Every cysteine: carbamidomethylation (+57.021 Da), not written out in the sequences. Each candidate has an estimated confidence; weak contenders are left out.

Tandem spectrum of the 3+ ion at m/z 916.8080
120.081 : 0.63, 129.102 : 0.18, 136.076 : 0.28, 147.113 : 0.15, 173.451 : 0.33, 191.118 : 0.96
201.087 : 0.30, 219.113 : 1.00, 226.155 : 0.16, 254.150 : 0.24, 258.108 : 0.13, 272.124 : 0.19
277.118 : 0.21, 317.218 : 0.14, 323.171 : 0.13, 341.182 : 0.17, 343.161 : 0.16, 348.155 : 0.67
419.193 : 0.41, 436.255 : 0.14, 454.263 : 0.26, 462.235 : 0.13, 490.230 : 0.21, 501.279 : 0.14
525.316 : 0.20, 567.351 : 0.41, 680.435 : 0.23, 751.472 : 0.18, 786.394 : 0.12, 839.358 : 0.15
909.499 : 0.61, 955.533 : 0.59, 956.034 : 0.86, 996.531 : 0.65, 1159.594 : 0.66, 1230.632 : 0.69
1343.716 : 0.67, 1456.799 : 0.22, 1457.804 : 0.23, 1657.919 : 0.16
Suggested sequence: AFEAAEAYPGVSLIIAYSPCIAHGIK
Match confidence: very likely, 90%
Mods: only the fixed ones | Formula: C127H194N30O36S | Calculated mass: 2747.3993 Da | Precursor error: +1.1 ppm | Matched intensity: 46% | Bond coverage: 7 of 25 | Order not fixed by the main ion series: A1-F2, E6-I21, A22-H23, G24-I25
Interpreted peaks: 147.113 [y(1) +K], 317.218 [y(3) +GI], 525.316 [y(5) +AH], 219.113 [b(2) +AF], 348.155 [b(3) +E], 419.193 [b(4) +A], 490.230 [b(5) +A], 129.102 [y(1)-H2O], 191.118 [a(2)], 462.235 [a(5)], 254.150 [PGV internal], 272.124 [EAA internal], 341.182 [PGVS internal], 343.161 [AAEA internal], 454.263 [PGVSL internal], 567.351 [PGVSLI internal], 120.081 [immonium F], 136.076 [immonium Y]

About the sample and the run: The study's record names Sulfurospirillum multivorans and Sulfurospirillum cavolei NBRC 109482. Sample details: material: cells; extract: crude extract, short SDS gel cleanup. The digestion used trypsin. The mass spectrometer used was Orbitrap Fusion, with HCD as the fragmentation method.